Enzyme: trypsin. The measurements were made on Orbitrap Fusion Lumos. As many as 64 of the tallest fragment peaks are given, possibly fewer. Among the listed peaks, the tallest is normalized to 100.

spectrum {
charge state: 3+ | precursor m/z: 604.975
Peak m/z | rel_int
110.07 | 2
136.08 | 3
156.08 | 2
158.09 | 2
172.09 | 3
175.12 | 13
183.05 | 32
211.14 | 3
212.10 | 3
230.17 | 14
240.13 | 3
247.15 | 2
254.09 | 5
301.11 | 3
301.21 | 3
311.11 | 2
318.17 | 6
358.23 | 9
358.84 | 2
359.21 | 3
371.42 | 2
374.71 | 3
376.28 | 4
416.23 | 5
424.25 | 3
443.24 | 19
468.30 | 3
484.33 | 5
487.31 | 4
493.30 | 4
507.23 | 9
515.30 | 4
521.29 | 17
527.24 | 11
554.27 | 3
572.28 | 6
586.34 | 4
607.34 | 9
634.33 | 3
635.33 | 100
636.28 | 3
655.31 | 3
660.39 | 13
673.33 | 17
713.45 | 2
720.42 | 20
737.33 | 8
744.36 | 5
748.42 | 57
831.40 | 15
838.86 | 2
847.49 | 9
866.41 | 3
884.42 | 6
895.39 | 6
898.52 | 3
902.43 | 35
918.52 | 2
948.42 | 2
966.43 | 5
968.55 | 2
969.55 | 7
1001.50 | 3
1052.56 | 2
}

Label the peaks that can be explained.
635.33 b(4); 748.42 b(5); 902.43 y(9)-CH4SO; 720.42 a(5); 443.24 y(4)-CH4SO; 521.29 b(3); 673.33 y(6)-CH4SO; 831.40 y(8)-CH4SO; 230.17 intact tag; 175.12 y(1); 507.23 y(4); 358.23 b(2); 847.49 b(6); 607.34 a(4); 737.33 y(6); 572.28 y(5)-CH4SO; 895.39 y(8); 966.43 y(9); 744.36 y(7)-CH4SO; 493.30 a(3); 1001.50 y(10)-CH4SO; 636.28 y(5); 301.21 b(1); 136.08 imm. Y; 918.52 b(7); 158.09 y(1)-NH3; 948.42 y(9)-H2O

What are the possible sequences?
* (+229.16)-AGYNLVASATEGQM(+15.99)R 99%

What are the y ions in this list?
y1, y4, y5, y6, y8 and y9.